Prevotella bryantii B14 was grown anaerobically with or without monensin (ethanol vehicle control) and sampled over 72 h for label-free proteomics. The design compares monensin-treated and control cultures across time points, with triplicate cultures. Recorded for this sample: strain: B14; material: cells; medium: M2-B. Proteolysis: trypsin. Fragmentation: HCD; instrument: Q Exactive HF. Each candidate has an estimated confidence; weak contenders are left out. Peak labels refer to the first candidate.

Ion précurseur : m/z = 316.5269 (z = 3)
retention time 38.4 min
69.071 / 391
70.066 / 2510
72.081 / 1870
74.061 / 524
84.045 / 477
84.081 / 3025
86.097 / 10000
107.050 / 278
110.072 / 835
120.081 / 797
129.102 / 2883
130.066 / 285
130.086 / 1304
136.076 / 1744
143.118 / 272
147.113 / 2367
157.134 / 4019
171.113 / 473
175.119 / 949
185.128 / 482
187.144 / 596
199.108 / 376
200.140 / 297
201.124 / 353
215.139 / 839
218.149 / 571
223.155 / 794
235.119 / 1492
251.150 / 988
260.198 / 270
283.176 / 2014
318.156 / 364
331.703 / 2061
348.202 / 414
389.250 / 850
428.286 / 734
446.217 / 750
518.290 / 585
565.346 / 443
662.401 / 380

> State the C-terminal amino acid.
Lysine, written K.

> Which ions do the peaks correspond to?
147.113 = y1 +K; 74.061 = y1++; 218.149 = y2 +A; 428.286 = y4 +IP; 565.346 = y5 +H; 283.176 = y5++; 662.401 = y6 +P; 331.703 = y6++; 185.128 = b2 +AI; 129.102 = y1-H2O; 130.086 = y1-NH3; 200.140 = y2-H2O; 201.124 = y2-NH3; 157.134 = a2; 171.113 = internal TP-CO; 187.144 = internal IT-CO; 199.108 = internal TP; 215.139 = internal IT; 223.155 = internal HI-CO; 235.119 = internal PH; 251.150 = internal HI; 348.202 = internal PHI; 70.066 = immonium P; 84.081 = immonium K-NH3; 86.097 = immonium L/I; 110.072 = immonium H

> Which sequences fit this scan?
AITPHIPAK (very high, 99%)

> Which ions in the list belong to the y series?
y1, y2, y4, y5 and y6.

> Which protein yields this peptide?
4-diphosphocytidyl-2-C-methyl-D-erythritol kinase (ispE, D8DST5), residues 190 to 198.

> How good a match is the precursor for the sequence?
The expected m/z is 316.5273, making the error -1.2 ppm.

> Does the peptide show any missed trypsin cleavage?
No, none.